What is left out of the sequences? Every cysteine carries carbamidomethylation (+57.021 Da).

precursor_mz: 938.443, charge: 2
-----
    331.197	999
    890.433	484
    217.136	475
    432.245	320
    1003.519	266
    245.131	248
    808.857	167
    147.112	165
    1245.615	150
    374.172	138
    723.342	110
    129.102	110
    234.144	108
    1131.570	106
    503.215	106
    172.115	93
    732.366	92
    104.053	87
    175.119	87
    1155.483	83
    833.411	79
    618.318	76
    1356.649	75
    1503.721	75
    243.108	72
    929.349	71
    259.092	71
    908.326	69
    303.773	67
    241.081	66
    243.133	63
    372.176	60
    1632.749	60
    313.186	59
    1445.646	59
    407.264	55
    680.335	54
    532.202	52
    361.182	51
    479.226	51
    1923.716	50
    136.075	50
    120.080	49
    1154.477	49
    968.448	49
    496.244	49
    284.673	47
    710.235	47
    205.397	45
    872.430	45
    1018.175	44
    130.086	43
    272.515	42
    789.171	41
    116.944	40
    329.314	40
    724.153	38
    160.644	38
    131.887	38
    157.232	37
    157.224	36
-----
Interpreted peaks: 147.112: y1+ +K | 234.144: y2+ +S | 331.197: y3+ +P | 432.245: y4+ +T | 618.318: y5+ +W | 732.366: y6+ +N | 833.411: y7+ +T | 890.433: y8+ +G | 1003.519: y9+ +L | 1131.570: y10+ +Q | 1245.615: y11+ +N | 245.131: b2+ +ML | 374.172: b3+ +E | 503.215: b4+ +E | 129.102: y1-H2O+ | 130.086: y1-NH3+ | 313.186: y3-H2O+ | 872.430: y8-H2O+ | 1356.649: y12-NH3+ | 968.448: b8-H2O+ | 217.136: a2+ | 241.081: int. EE-H2O | 243.108: int. QN | 243.133: int. LE | 259.092: int. EE | 372.176: int. LEE | 104.053: immonium M
Suggested sequence: MLEEQNQLGTNWTPSK
Conf.: 90%
Modified residues: none
Chemical formula: C80H126N22O28S
Monoisotopic mass: 1874.8833 Da
Matched intensity: 70%
Cleavages seen: 14 of 15
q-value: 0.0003
Source protein: deoxyhypusine synthase (LOC116304187, A0A6P8IU72)
Residues: 187-202
Observed mass: 1874.871 Da

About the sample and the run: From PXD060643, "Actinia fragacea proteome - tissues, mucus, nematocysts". The biological material was derived from Actinia fragacea. Experimental condition: material: nematocysts; extract: SDT buffer protein extract, trypsin digest. For digestion, trypsin was used. Which instrument? Q Exactive HF.